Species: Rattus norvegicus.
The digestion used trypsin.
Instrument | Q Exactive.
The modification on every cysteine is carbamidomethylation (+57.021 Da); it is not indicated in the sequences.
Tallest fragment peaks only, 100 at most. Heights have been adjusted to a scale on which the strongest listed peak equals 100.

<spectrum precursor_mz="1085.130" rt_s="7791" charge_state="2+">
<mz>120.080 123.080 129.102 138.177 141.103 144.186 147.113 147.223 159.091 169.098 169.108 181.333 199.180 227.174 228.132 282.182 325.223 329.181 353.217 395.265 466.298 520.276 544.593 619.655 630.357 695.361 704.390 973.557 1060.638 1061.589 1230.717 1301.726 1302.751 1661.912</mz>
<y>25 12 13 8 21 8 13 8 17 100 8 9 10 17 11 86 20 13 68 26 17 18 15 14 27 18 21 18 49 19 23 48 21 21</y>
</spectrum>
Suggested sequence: IIPAIATSTAAVSGLVALEMIK
Est. probability: 0.90
Mods: none | Calculated mass: 2168.2490 Da | Intensity explained: 48% | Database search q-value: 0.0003 | Protein match: Ubiquitin-like modifier activating enzyme 6 (Uba6, A0ABK0LTY5) | Location: 1154-1175 | Protein's organism: Rattus norvegicus | Precursor neutral mass: 2168.245 Da | Stretches of unproven order: P3-A4, A6-T9, A11-S13, G14-V16, A17-L18, E19-I21
Annotated peaks: 147.11 y1; 520.28 y4; 704.39 y6; 973.56 y9; 1230.72 y12; 1301.73 y13; 1661.91 y17; 227.17 b2; 395.27 b4; 129.10 y1-H2O; 199.18 a2; 282.18 int IPA; 329.18 int AAVS; 353.22 int PAIA